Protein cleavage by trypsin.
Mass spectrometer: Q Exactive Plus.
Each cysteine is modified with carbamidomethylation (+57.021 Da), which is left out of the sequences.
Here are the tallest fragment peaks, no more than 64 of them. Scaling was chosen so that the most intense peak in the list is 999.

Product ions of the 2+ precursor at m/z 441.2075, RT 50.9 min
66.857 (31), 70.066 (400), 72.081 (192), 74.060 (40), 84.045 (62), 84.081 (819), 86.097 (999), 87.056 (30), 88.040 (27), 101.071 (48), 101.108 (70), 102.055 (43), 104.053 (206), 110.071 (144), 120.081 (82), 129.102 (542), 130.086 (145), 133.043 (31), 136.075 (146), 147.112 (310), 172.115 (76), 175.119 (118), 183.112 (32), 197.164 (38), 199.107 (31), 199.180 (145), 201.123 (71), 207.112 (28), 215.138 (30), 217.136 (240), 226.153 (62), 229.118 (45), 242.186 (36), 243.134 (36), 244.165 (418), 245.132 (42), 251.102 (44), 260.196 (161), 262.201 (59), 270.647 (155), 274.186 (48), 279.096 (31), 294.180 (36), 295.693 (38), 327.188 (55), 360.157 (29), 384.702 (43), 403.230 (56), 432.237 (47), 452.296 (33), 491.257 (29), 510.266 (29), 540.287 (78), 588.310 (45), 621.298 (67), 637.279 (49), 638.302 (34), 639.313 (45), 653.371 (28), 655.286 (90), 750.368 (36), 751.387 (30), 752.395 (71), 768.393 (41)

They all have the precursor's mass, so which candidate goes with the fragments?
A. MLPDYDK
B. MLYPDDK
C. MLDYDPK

C
Count of matched b and y ions: 4 for A, 4 for B and 6 for C.

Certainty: high, 99%
Fragment matches:
147.11 → y1+
244.17 → y2+
637.28 → y5+
750.37 → y6+
245.13 → b2+
360.16 → b3+
129.10 → y1-H2O+
130.09 → y1-NH3+
226.15 → y2-H2O+
217.14 → a2+
201.12 → int. LD-CO
229.12 → int. LD
251.10 → int. DY-CO
279.10 → int. DY
70.07 → imm(P)
84.08 → imm(K-NH3)
86.10 → imm(L/I)
88.04 → imm(D)
101.11 → imm(K)
104.05 → imm(M)
136.08 → imm(Y)